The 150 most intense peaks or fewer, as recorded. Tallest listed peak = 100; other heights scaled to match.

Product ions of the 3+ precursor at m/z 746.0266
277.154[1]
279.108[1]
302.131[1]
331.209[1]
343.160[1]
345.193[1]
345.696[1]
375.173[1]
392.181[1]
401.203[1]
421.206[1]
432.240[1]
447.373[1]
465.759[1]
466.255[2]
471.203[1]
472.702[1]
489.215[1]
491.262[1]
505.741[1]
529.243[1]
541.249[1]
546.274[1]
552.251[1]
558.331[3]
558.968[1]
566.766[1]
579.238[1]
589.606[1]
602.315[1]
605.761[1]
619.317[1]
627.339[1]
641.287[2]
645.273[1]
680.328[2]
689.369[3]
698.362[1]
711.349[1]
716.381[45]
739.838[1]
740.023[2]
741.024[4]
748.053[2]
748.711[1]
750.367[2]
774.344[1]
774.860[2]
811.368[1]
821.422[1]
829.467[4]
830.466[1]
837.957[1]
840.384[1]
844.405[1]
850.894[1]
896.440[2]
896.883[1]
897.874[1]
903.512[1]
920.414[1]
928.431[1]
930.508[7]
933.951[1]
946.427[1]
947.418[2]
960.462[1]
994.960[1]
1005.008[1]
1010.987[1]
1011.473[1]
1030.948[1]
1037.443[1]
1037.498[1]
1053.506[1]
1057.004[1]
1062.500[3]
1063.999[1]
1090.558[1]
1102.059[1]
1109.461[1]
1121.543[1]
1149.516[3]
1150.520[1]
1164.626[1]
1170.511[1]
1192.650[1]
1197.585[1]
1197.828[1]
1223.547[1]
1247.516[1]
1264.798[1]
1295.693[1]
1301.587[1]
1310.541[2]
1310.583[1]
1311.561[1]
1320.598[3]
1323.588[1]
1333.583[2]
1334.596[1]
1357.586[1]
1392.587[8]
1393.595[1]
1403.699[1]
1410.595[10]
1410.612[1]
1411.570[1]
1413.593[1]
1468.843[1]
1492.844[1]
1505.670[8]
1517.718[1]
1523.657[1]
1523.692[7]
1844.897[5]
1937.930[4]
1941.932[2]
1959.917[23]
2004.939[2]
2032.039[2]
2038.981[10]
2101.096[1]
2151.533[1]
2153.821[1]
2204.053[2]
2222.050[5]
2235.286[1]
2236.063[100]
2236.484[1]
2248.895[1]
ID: LYDSAFHPDTGEK[hydroxyisobutyryl]MNVIGR 40%
Assignments: 558.33 = y5; 689.37 = y6 +M; 345.19 = y6++; 903.51 = y7 +K[hydroxyisobutyryl]; 1844.90 = y16; 1959.92 = y17 +D; 277.15 = b2 +LY; 392.18 = b3 +D; 1333.58 = b12; 774.34 = b13++ +K[hydroxyisobutyryl]; 896.88 = b15++ +MN; 946.43 = b16++ +V; 2004.94 = b17 +I; 1941.93 = y17-H2O; 740.02 = precursor-H2O+++; 2236.06 = precursor; 1334.60 = b12 isotope

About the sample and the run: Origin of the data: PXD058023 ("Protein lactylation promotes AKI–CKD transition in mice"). The sample material stems from Mus musculus. Sample conditions: material: kidney. Protease used: trypsin. Spectra from timsTOF Pro. Fragments with a clear isotope pattern were recalculated as singly charged ions.